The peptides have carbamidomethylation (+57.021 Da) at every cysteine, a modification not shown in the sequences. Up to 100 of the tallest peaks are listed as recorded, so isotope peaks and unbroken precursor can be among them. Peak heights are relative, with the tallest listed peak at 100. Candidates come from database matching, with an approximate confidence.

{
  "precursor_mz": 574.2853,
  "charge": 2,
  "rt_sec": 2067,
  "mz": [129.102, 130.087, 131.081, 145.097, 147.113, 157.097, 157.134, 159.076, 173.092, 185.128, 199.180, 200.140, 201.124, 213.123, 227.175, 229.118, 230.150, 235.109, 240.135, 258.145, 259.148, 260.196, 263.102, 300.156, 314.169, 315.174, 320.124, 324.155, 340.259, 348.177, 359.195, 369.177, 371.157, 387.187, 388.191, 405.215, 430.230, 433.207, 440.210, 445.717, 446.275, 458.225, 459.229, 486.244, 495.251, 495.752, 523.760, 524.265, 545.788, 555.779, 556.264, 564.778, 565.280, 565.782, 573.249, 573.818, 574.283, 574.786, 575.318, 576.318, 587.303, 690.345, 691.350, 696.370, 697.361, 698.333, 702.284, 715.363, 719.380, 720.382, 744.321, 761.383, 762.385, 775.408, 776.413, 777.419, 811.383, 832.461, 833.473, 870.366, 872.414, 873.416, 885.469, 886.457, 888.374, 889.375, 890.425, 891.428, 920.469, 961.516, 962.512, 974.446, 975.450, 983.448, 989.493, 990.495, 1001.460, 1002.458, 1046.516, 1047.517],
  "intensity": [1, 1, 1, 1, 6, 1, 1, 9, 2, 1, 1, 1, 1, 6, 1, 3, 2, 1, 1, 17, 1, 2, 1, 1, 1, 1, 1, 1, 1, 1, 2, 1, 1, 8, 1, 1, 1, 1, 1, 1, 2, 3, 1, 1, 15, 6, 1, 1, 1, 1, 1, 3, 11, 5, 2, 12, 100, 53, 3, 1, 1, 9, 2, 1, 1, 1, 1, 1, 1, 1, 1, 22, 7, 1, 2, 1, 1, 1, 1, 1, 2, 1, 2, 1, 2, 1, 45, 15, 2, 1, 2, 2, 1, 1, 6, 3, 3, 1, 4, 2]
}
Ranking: {"TGVEADEWIK": 0.99}
Mods: none | Molecular formula: C51H78N12O18 | Calculated mass: 1146.5557 Da | Precursor mass error: +0.3 ppm | Precursor neutral mass: 1146.556 Da | Order taken from the database: D6-E7
Peak labels:
y1+: 147.113
y2+: 260.196
y3+: 446.275
y5+: 690.345
y6+: 761.383
y7+: 890.425
y7++: 445.717
y8+: 989.493
y8++: 495.251
y9+: 1046.516
y9++: 523.760
b2+: 159.076
b3+: 258.145
b4+: 387.187
b5+: 458.225
b8+: 888.374
b9+: 1001.460
y1-H2O+: 129.102
y1-NH3+: 130.087
y7-H2O+: 872.414
y8-H2O++: 486.244
b3-H2O+: 240.135
b4-H2O+: 369.177
b5-H2O+: 440.210
b8-H2O+: 870.366
b9-H2O+: 983.448
a2+: 131.081
a3+: 230.150
a4+: 359.195
a5+: 430.230
prec-H2O++: 565.280
prec++: 574.283
GV internal: 157.097
VE-CO internal: 201.124
VE internal: 229.118
VEA internal: 300.156
b3+ 13C: 259.148
b4+ 13C: 388.191
b5+ 13C: 459.229
y8++ 13C: 495.752
y9++ 13C: 524.265
prec-H2O++ 13C: 565.782
prec++ 13C: 574.786
y5+ 13C: 691.350
y6+ 13C: 762.385
y7-H2O+ 13C: 873.416
b8+ 13C: 889.375
y7+ 13C: 891.428
y8+ 13C: 990.495
b9+ 13C: 1002.458
y9+ 13C: 1047.517

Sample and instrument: Fragmentation type: HCD. These are synthetic peptides, not a digest.